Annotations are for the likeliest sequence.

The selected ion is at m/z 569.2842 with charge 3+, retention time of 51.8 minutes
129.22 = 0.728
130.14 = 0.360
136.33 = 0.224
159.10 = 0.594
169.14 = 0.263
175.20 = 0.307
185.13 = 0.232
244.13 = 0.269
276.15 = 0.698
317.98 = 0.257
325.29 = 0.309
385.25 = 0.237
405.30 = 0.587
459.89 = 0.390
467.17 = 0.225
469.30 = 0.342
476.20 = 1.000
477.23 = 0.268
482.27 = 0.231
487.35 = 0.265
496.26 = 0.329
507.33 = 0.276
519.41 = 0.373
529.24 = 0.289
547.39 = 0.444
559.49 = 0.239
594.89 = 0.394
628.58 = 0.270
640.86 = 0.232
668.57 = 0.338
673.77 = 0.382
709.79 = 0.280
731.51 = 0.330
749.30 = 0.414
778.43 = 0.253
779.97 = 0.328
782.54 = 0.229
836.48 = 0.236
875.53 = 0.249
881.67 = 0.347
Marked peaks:
175.20,y1 +R
276.15,y2 +T
405.30,y3 +E
476.20,y4 +A
547.39,y5 +A
317.98,y6++ +S
749.30,y7 +D
529.24,y5-H2O
159.10,imm. W
477.23,y4 isotope
Likeliest peptide: EALKITWDDSAAETR
Chance of being right: 0.99
Alternative assignments: n/a
Chemical formula: C73H116N20O27
Calculated monoisotopic mass: 1704.8319 Da
Error: -0.6 ppm
Explained intensity: 35%
Cleavages seen: 7 of 14
Order taken from the database: E1-D8

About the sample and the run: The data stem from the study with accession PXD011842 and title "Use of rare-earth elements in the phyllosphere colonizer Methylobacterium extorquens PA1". Organism(s): Methylorubrum extorquens PA1. The sample: strain: PA1; material: bacterial cells. Protease: trypsin. Mass spectrometer Orbitrap Fusion, fragmentation HCD. MS2 resolution: low (0.5 m/z tolerance).